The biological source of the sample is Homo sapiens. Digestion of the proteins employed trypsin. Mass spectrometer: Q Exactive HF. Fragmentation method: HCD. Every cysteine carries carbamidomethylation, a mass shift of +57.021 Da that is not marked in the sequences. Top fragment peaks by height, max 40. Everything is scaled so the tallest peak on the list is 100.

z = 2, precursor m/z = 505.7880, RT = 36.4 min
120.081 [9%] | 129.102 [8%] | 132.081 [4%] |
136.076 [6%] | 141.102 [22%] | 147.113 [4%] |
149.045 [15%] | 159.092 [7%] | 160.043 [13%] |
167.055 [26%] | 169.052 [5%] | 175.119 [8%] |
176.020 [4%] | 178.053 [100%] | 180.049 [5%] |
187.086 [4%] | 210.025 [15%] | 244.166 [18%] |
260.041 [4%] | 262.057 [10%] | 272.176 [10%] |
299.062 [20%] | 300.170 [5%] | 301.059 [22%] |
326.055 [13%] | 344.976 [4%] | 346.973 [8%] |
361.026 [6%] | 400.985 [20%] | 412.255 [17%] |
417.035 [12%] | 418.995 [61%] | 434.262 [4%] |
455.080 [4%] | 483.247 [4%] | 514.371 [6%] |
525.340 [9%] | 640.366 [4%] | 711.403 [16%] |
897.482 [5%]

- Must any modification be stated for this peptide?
  No, nothing to report.

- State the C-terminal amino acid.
  Residue: lysine (K).

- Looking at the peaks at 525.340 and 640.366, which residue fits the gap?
  The gap is 115.026, which matches aspartate (D), residue mass 115.027.

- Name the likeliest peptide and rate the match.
  IWADIPAPK 99%

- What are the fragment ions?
  y2 (244.17) | y4 (412.26) | y7 (711.40) | a2 (272.18) | y5 (525.34) | y1-H2O (129.10) | imm W (159.09) | y8 (897.48) | b2 (300.17) | y1 (147.11) | y6 (640.37)

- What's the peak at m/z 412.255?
  The signal at m/z 412.255 corresponds to y4, namely the last 4 residues (PAPK), charge 1+.